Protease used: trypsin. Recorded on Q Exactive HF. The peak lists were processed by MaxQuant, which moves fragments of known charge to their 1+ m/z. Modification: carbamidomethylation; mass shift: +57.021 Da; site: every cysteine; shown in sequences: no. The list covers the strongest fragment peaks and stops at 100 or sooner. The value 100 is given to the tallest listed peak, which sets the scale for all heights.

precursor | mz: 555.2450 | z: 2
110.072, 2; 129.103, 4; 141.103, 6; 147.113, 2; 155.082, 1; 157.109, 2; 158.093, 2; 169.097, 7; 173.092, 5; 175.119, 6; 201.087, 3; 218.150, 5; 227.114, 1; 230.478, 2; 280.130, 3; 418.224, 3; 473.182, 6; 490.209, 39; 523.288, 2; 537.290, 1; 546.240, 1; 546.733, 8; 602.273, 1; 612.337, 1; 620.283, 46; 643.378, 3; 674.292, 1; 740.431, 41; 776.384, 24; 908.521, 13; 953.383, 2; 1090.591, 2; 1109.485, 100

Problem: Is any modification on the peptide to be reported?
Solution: Nope.

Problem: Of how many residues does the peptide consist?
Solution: Length: 9 residues.

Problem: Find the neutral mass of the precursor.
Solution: The calculation (m/z − 1.00728) × 2 returns 1108.475 Da.

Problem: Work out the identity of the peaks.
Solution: 175.119 is y1, 620.283 is y5, 953.383 is y8, 490.209 is b4, 674.292 is b6, 157.109 is y1-H2O, 158.093 is y1-NH3, 602.273 is y5-H2O, 227.114 is b2-NH3, 473.182 is b4-NH3, 546.240 is parent-H2O²⁺, 546.733 is parent-NH3²⁺, 1109.485 is parent

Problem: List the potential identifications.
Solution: RSMDPSCTR - 99%

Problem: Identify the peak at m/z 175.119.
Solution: You are looking at y1 at m/z 175.119, which corresponds to the last residue (R), charge 1+.

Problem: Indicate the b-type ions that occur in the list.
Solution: b4 and b6.